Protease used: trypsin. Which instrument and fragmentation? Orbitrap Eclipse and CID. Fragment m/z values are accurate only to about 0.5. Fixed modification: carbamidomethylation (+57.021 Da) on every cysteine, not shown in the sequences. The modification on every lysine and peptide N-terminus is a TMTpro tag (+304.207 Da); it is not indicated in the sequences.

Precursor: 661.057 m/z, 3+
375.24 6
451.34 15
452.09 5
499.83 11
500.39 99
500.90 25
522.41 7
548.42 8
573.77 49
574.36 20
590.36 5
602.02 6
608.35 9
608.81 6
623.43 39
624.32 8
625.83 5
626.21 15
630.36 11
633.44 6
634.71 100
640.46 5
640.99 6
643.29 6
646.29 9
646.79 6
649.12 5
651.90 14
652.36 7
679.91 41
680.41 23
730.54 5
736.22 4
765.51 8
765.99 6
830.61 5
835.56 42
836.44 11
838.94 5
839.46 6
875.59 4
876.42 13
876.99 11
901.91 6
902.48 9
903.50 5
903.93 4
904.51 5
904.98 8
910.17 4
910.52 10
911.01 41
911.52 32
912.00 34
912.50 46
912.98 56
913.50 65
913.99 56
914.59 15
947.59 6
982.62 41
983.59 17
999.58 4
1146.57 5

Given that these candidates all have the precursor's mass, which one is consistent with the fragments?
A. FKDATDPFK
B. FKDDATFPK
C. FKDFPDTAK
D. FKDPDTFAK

Candidate C: FKDFPDTAK.

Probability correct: 99%
Fragment matches:
mz,ion
451.34,y1
500.39,b3^2
522.41,y2
573.77,b4^2
623.43,y3
624.32,y3 M+1
679.91,b6^2
730.54,b7^2
765.51,y8^2
835.56,y5
836.44,y5 M+1
982.62,y6
983.59,y6 M+1
999.58,b3
1146.57,b4